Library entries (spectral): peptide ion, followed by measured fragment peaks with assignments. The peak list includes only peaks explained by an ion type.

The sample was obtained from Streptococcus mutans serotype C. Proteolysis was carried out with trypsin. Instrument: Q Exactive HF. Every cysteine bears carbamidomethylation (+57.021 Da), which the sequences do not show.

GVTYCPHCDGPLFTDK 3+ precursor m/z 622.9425
129.102 100 a2
133.043 11 immonium C(cam)
136.076 39 immonium Y
147.113 21 y1
157.097 18 b2
235.119 8 internal PH
237.124 35 internal TY-28
262.140 8 y2
265.118 6 internal TY
363.188 11 y3
595.267 31 y10^2
643.796 9 y11^2
892.437 7 y8
1052.481 30 y9
1189.527 8 y10
1286.571 26 y11
Assignment confidence: 0.99

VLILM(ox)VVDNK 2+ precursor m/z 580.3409
84.081 12 immonium K-17
86.097 100 immonium L/I
129.102 17 y1-18
130.087 4 y1-17
147.113 6 y1
185.164 22 a2
213.159 19 b2
261.155 8 y2
376.181 3 y3
475.251 5 y4
557.299 6 y5-17
574.313 5 y5
721.349 5 y6
834.430 8 y7
947.520 5 y8
Assignment confidence: 0.99